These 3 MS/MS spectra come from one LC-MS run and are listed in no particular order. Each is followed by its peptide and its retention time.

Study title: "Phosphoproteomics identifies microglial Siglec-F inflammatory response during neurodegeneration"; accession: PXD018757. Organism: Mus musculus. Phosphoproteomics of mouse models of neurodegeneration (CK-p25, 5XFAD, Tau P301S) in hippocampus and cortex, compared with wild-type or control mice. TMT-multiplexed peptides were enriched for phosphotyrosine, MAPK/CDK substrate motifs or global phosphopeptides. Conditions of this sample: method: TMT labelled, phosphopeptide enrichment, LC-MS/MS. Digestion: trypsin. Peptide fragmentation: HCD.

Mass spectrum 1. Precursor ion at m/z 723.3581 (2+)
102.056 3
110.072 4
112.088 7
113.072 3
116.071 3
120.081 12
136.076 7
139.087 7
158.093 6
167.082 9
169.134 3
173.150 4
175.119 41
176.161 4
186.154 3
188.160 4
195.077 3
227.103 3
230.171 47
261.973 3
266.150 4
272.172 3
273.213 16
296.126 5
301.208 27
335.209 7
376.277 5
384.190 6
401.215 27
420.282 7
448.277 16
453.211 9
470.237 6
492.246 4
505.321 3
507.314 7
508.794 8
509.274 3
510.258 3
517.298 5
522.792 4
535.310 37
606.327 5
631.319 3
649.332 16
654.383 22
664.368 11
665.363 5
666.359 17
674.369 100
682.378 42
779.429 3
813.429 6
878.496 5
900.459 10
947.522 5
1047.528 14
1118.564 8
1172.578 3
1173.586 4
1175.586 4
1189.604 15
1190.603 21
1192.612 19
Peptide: [TMT6plex]-AFSFPVS[Phospho]PER (99%)
Matched peaks: [(102.056, "imm E"), (112.088, "imm R-NH3"), (120.081, "imm F"), (158.093, "y1-NH3"), (175.119, "y1"), (227.103, "internal PE"), (230.171, "tag ion"), (273.213, "a1"), (301.208, "b1"), (384.190, "y3-NH3"), (401.215, "y3"), (420.282, "a2"), (448.277, "b2"), (470.237, "y4-H3PO4"), (507.314, "a3"), (517.298, "b3-H2O"), (535.310, "b3"), (654.383, "a4"), (664.368, "b4-H2O"), (666.359, "y6-H3PO4"), (674.369, "parent-H3PO4^2"), (682.378, "b4"), (779.429, "b5"), (813.429, "y7-H3PO4"), (878.496, "b6"), (900.459, "y8-H3PO4"), (947.522, "b7-H3PO4"), (1047.528, "y9-H3PO4")]
Elution time: 107.4 minutes

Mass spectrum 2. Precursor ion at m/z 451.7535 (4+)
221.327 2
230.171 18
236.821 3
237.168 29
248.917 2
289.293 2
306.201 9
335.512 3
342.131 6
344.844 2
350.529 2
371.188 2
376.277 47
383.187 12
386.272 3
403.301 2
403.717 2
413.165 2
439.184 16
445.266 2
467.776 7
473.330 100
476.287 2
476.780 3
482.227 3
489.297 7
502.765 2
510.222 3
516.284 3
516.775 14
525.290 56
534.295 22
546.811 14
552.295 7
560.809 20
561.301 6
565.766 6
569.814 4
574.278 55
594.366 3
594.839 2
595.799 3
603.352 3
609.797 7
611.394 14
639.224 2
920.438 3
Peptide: [TMT6plex]-RRS[Phospho]PPEDAIPK[TMT6plex] (99%)
Matched peaks: [(230.171, "tag ion"), (237.168, "y2^2"), (306.201, "b3-H3PO4^2"), (342.131, "internal PED"), (344.844, "b6^3"), (376.277, "y1"), (383.187, "b7^3"), (386.272, "b1"), (403.717, "b4^2"), (413.165, "internal PEDA"), (439.184, "internal PPED"), (467.776, "b6-H3PO4^2"), (473.330, "y2"), (510.222, "internal PPEDA"), (525.290, "b7-H3PO4^2"), (560.809, "b8-H3PO4^2"), (565.766, "b7-NH3^2"), (574.278, "b7^2"), (609.797, "b8^2"), (611.394, "b3-H3PO4")]
Elution time: 47.2 minutes

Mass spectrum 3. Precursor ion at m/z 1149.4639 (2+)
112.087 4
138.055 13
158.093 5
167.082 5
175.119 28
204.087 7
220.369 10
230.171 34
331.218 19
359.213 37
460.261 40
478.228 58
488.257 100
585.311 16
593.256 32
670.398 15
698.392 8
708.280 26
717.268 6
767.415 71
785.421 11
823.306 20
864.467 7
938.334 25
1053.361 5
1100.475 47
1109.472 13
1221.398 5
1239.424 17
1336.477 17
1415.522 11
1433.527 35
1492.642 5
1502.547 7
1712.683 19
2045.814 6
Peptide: [TMT6plex]-EEPIS[Phospho]PPGEDDDDDSSER (99%)
Matched peaks: [(112.087, "imm R-NH3"), (158.093, "y1-NH3"), (175.119, "y1"), (230.171, "tag ion"), (331.218, "a1"), (359.213, "b1"), (460.261, "a2"), (478.228, "y4"), (488.257, "b2"), (585.311, "b3"), (593.256, "y5"), (670.398, "a4"), (698.392, "b4"), (708.280, "y6"), (717.268, "y13^2"), (767.415, "b5-H3PO4"), (823.306, "y7"), (864.467, "b6-H3PO4"), (938.334, "y8"), (1053.361, "y9"), (1100.475, "parent-H3PO4^2"), (1239.424, "y11"), (1336.477, "y12"), (1415.522, "y13-H2O"), (1433.527, "y13"), (1502.547, "y14-H3PO4"), (1712.683, "y16-H3PO4")]
Elution time: 63.3 minutes